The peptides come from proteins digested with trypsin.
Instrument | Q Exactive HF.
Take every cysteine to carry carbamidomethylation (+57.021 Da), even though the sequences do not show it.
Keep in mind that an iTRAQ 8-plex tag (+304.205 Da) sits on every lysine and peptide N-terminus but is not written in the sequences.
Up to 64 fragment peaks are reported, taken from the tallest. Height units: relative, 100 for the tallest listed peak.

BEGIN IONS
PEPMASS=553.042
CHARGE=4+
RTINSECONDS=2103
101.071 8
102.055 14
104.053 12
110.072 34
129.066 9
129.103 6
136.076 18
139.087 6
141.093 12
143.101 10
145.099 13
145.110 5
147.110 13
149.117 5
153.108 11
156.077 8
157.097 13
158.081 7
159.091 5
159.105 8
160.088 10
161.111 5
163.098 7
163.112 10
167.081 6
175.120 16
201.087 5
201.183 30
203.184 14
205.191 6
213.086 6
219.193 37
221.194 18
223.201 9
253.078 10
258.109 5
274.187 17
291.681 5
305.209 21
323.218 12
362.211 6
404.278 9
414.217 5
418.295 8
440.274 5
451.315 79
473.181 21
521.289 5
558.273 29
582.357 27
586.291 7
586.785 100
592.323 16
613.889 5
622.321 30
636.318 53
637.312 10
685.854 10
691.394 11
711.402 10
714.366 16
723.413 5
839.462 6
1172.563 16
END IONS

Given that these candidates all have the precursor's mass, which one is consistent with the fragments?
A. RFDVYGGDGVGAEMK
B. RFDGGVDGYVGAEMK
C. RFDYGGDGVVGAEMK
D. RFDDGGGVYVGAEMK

Answer: C, RFDYGGDGVVGAEMK.

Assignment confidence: 99%
What each peak is: 586.785 is b8++ | 451.315 is y1 | 636.318 is b9++ | 558.273 is b7++ | 582.357 is y2 | 136.076 is imm. Y | 714.366 is b11++ | 1172.563 is b8 | 102.055 is imm. E | 157.097 is GV internal | 104.053 is imm. M | 711.402 is y3 | 685.854 is b10++ | 129.066 is GA internal | 101.071 is GA-CO internal | 129.103 is GV-CO internal | 839.462 is y5 | 362.211 is b3++ | 201.087 is AE internal | 258.109 is GAE internal | 723.413 is b3 | 291.681 is y2++